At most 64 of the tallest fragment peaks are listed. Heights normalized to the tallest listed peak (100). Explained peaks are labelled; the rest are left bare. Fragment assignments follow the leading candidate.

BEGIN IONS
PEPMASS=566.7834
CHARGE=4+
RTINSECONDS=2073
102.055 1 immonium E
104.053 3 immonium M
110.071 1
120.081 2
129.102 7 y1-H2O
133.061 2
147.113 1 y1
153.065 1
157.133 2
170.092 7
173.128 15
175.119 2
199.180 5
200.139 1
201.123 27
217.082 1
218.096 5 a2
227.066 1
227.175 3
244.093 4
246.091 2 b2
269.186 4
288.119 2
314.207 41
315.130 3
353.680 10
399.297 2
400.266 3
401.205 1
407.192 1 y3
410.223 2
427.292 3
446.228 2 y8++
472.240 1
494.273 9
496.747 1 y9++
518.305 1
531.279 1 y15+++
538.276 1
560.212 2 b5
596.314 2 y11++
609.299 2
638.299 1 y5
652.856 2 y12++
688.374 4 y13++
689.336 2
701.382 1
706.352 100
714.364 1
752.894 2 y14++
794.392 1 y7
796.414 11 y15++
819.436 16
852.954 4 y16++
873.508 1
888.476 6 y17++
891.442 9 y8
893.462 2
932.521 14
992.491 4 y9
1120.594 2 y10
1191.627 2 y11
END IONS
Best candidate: NMDQAISEALAKTPGVCKMEK
ID confidence: 0.99
Modified residues: none
Intensity explained: 20%
From protein: Uncharacterized protein (Amuc_1599, B2ULN2)
Residues: 294-314
Organism: Akkermansia muciniphila
Precursor neutral mass: 2263.104 Da
Order not fixed by the main ion series: N1-M2, D3-Q4, G15-V16, C17-K18, M19-E20
Further peaks fit a co-eluting peptide: SLLIPDTFAR (2+), giving y1 175.119, b2 201.123, b3 314.207, b4 427.292, y4 494.273, y5 609.299, y6 706.352, y7 819.436, y8 932.521

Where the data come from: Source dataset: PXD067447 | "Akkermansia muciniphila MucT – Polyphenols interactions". organism=Akkermansia muciniphila ATCC BAA-835. Recorded for this sample: strain: MucT (ATCC BAA-835); material: cells; medium: basal medium; treatment: vehicle control; time: 21 h. Digest: trypsin. The instrument was Orbitrap Exploris 480, and the fragmentation method was HCD.